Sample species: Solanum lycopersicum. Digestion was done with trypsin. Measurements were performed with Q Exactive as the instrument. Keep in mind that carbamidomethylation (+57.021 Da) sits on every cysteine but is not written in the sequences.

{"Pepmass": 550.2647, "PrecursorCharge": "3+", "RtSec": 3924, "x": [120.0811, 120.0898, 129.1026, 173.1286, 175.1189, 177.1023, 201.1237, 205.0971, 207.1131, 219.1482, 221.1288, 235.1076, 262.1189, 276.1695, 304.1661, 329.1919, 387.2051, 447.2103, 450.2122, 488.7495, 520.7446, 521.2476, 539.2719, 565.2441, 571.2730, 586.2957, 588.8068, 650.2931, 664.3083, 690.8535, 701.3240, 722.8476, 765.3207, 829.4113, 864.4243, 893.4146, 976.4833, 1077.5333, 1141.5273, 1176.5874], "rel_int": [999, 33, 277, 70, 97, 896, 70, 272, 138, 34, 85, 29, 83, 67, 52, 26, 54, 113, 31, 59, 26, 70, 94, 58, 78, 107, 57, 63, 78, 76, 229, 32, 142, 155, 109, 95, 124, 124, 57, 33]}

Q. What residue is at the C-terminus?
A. The residue is arginine (R).

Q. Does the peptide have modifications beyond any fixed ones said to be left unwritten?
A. Yes: oxidation on M13.

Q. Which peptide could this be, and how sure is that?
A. GFGFVTFKDEQAM[Oxidation]R 99%

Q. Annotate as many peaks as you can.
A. 175.1189 y1 | 521.2476 y4 | 650.2931 y5 | 765.3207 y6 | 893.4146 y7 | 447.2103 y7(2+) | 520.7446 y8(2+) | 1141.5273 y9 | 571.2730 y9(2+) | 722.8476 y12(2+) | 205.0971 b2 | 262.1189 b3 | 329.1919 y3-CH4SO | 586.2957 y5-CH4SO | 701.3240 y6-CH4SO | 829.4113 y7-CH4SO | 976.4833 y8-CH4SO | 488.7495 y8-CH4SO(2+) | 1077.5333 y9-CH4SO | 539.2719 y9-CH4SO(2+) | 690.8535 y12-CH4SO(2+) | 177.1023 a2 | 173.1286 VT-CO internal | 201.1237 VT internal | 276.1695 FK internal | 304.1661 GFV internal | 120.0811 immonium F

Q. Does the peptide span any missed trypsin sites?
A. Number missed: 1, directly after K8.

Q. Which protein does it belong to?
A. Glycine-rich RNA-binding protein (RBP1, K4B3H9), residues 48 to 61 (not unique: other genes encoding it, 1).

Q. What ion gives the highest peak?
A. mz=120.0811; ion=immonium F; description=the immonium ion of phenylalanine

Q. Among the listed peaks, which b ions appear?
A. b2 and b3.